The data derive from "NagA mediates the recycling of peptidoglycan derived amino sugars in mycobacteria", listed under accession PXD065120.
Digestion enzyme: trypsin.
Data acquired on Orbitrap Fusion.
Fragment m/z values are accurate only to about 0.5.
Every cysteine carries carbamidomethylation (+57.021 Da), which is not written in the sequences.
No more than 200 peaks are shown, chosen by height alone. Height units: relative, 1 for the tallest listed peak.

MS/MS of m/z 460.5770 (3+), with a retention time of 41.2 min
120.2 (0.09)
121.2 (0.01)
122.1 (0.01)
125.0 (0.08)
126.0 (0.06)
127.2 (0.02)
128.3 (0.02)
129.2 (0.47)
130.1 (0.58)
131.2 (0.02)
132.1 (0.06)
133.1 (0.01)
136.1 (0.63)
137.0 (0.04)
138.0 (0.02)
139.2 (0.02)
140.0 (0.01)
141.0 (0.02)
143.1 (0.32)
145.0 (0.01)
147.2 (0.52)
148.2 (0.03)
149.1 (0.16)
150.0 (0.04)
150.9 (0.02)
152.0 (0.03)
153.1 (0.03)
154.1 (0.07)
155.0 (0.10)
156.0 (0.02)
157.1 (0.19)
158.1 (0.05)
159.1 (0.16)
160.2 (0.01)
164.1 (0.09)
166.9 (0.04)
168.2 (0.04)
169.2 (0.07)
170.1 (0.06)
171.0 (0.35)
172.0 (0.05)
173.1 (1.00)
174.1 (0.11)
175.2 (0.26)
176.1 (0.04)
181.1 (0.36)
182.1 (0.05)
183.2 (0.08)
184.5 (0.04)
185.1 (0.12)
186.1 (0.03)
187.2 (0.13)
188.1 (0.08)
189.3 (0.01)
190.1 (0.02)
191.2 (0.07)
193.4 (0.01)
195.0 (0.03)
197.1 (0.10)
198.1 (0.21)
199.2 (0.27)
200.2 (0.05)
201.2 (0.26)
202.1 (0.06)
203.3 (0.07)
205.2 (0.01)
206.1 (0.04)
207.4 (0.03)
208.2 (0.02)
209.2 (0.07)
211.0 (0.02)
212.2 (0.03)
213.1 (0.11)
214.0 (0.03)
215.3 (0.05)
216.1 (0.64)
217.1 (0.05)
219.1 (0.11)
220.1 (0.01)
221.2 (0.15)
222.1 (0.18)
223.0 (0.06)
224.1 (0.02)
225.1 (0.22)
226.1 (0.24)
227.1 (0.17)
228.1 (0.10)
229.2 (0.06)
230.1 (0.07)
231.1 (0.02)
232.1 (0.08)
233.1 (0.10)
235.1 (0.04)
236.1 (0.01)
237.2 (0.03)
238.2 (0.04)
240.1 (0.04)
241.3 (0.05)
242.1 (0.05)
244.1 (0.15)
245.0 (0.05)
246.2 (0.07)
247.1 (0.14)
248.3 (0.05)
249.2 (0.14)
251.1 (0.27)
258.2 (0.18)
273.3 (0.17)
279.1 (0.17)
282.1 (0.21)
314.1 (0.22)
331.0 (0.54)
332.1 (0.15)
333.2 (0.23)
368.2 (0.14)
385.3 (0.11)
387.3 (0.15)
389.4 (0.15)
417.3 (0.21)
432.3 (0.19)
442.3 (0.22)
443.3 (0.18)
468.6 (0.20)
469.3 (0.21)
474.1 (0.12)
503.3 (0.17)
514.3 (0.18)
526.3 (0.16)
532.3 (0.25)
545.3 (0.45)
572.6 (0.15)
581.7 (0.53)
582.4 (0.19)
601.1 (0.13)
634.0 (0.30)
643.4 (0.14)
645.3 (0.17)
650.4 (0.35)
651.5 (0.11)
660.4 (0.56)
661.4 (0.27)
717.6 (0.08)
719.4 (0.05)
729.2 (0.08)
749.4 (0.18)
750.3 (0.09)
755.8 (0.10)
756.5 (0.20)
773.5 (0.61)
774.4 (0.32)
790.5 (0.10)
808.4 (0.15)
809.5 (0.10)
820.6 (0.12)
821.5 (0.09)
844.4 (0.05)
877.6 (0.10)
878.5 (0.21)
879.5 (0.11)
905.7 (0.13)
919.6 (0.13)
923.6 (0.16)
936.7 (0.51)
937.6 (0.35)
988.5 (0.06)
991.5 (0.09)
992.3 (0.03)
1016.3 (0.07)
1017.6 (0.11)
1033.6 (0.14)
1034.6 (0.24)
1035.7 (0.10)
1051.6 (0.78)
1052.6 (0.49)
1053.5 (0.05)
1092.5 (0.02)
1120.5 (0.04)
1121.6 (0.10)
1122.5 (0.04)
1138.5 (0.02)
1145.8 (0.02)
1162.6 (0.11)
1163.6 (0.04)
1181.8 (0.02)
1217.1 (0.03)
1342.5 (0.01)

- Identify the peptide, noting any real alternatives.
  * ISQDYIDRLEK, probability 99%

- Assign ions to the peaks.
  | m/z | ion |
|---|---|
| 173.1 | a2 |
| 1051.6 | y8 |
| 136.1 | imm. Y |
| 773.5 | y6 |
| 130.1 | y1-NH3 |
| 660.4 | y5 |
| 331.0 | y5++ |
| 147.2 | y1 |
| 936.7 | y7 |
| 1052.6 | y8 isotope |
| 129.2 | y1-H2O |
| 545.3 | y4 |
| 937.6 | y7 isotope |
| 774.4 | y6 isotope |
| 634.0 | y10++ |
| 661.4 | y5 isotope |
| 201.2 | b2 |
| 1034.6 | y8-NH3 |
| 756.5 | y6-NH3 |
| 258.2 | y2-H2O |
| 526.3 | y8++ |
| 387.3 | y6++ |
| 389.4 | y3 |
| 643.4 | y5-NH3 |
| 1035.7 | y8-NH3 isotope |
| 991.5 | b8 |
| 183.2 | b2-H2O |

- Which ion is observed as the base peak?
  m/z 173.1 = a2; the first 2 residues (IS), charge 1+, minus CO.